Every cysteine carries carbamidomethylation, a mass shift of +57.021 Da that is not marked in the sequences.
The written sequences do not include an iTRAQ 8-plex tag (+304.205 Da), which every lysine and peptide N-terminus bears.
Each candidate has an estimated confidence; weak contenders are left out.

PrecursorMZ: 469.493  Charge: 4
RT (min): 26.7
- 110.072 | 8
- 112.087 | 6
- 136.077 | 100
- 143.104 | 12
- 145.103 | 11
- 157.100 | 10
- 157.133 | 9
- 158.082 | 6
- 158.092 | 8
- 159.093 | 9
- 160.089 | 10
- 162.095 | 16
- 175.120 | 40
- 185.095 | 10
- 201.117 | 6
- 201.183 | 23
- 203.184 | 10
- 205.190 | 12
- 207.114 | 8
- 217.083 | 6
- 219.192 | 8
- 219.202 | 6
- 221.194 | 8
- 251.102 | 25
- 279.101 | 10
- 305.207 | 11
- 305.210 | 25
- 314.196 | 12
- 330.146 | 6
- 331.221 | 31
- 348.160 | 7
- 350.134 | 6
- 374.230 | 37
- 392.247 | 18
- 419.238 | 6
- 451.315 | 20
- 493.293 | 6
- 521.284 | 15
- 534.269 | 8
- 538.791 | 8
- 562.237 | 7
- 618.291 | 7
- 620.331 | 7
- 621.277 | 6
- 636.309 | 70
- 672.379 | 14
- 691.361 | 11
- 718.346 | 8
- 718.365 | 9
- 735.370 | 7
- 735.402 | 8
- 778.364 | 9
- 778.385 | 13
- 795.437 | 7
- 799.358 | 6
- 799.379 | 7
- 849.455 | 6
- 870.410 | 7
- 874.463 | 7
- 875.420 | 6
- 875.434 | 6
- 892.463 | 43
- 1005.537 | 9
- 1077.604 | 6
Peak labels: 112.087 immonium R-NH3, 136.077 immonium Y, 158.092 y1-NH3, 175.120 y1, 251.102 int. SY, 314.196 y2-NH3, 331.221 y2, 350.134 int. DYA, 392.247 b1, 493.293 a2, 521.284 b2, 534.269 int. YVDR, 538.791 y9 2+, 620.331 y10 2+, 636.309 b3, 691.361 y5-NH3, 778.385 y6-NH3, 799.379 b4, 870.410 b5, 874.463 y7-H2O, 875.434 y7-NH3, 892.463 y7, 1005.537 y8
Assignment: SEDYALPSYVDRR
Probability: 99%
Not ruled out: n/a
Molecular formula: C75[13C]7H127N22[15N]O27
Intensity explained: 53%
Residues whose order the peaks leave open: P7-D11

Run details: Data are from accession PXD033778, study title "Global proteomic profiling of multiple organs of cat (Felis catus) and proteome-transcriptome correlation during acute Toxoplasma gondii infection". In terms of species, the sample is from Felis catus. The sample: time: 7 days post-infection. The enzyme used for digestion was trypsin. MS used: TripleTOF 5600.